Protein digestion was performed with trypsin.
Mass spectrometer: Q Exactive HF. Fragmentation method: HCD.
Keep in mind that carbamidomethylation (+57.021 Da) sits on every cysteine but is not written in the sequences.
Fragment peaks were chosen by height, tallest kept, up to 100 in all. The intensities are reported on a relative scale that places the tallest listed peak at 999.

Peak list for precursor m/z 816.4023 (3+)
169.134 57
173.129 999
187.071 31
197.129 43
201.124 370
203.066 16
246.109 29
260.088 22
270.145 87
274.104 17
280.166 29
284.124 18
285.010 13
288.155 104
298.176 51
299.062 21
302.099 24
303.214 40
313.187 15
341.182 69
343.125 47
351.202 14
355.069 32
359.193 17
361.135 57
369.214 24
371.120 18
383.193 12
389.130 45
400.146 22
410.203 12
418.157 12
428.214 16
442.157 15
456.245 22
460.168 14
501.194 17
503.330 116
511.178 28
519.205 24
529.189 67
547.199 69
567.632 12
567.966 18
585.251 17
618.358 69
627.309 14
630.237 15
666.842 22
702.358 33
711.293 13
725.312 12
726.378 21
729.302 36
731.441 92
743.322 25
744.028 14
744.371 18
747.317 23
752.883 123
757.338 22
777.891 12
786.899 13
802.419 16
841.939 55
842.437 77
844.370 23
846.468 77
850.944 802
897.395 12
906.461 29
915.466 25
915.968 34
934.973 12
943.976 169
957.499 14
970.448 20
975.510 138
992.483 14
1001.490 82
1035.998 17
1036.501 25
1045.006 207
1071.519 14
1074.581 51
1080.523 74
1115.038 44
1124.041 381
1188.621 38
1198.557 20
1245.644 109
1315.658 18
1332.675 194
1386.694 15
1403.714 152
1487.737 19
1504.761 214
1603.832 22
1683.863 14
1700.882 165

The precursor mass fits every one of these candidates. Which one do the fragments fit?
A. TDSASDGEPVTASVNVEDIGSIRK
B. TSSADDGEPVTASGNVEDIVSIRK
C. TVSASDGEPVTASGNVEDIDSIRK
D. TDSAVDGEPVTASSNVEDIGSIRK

Choice C, TVSASDGEPVTASGNVEDIDSIRK. For the b and y ions, the match counts are 2 for A, 2 for B, 30 for C and 2 for D.

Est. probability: 0.99
Explained peaks: PV-CO internal (169.13), a2+ (173.13), GE internal (187.07), PV internal (197.13), b2+ (201.12), SD internal (203.07), SAS internal (246.11), SDG internal (260.09), b3-H2O+ (270.15), ASD internal (274.10), PVT-H2O internal (280.17), GEP internal (284.12), b3+ (288.16), PVT internal (298.18), DGE internal (302.10), y2+ (303.21), b4-H2O+ (341.18), b4+ (359.19), SASD internal (361.14), PVTA internal (369.21), GEPV internal (383.19), SDGE internal (389.13), b5-H2O+ (428.21), PVTAS internal (456.25), y4+ (503.33), y5+ (618.36), y12++ (666.84), y13++ (702.36), b8-H2O+ (729.30), y6+ (731.44), y14-NH3++ (744.37), b8+ (747.32), y14++ (752.88), y15++ (802.42), y16-H2O++ (841.94), y16-NH3++ (842.44), b9+ (844.37), y7+ (846.47), y16++ (850.94), y17-H2O++ (906.46), y17++ (915.47), y17++ M+1 (915.97), y18-H2O++ (934.97), y18++ (943.98), y8-H2O+ (957.50), y8+ (975.51), y19-H2O++ (992.48), y19++ (1001.49), y20-H2O++ (1036.00), y20-NH3++ (1036.50), y20++ (1045.01), y21-H2O++ (1071.52), y9+ (1074.58), y21++ (1080.52), y22-H2O++ (1115.04), y22++ (1124.04), y10+ (1188.62), y11+ (1245.64), y12-NH3+ (1315.66), y12+ (1332.68), y13-NH3+ (1386.69), y13+ (1403.71), y14-NH3+ (1487.74), y14+ (1504.76), y15+ (1603.83), y16-NH3+ (1683.86), y16+ (1700.88)